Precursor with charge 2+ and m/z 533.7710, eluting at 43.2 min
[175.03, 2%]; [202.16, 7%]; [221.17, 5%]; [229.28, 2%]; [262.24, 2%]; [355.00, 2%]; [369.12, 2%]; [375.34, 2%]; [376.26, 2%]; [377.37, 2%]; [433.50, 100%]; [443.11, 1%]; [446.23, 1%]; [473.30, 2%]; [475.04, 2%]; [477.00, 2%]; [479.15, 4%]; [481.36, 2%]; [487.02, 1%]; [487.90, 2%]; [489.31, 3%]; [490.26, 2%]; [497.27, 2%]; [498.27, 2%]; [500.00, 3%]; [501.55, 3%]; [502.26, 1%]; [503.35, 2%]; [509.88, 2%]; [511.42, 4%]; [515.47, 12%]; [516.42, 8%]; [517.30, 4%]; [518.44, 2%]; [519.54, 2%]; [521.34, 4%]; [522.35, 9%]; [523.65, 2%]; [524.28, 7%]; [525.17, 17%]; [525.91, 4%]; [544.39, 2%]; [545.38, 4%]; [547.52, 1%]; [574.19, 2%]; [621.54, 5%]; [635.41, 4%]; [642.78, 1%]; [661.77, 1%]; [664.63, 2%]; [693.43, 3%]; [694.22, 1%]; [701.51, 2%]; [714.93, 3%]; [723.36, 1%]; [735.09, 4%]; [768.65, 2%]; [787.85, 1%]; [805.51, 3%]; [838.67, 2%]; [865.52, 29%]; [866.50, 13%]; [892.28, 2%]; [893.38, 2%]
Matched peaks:
262.24	y2
375.34	y3
522.35	y4
621.54	y5
865.52	y7
433.50	y7^2
202.16	b2
545.38	b5
805.51	b7
525.17	parent-H2O^2
866.50	y7+i
Putative peptide: SNPFVM(ox)ISR (0.99)
Matched intensity: 57%
Taxon: Butyrivibrio fibrisolvens
Order not shown by the fragments: S1-N2, P3-F4, S8-R9

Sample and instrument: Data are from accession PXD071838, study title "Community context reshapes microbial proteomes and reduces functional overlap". Seven gut bacterial species were grown in YCFA medium with wheat straw fiber or fructose as single cultures, pairwise cultures and four-member consortia to test how community partners reshape each species' proteome. Cell pellets and culture supernatants were profiled by GeLC-MS/MS or fractionated shotgun proteomics. Proteolysis: trypsin. Tandem mass spectra were obtained by CID. Fragment tolerance: 0.5 m/z.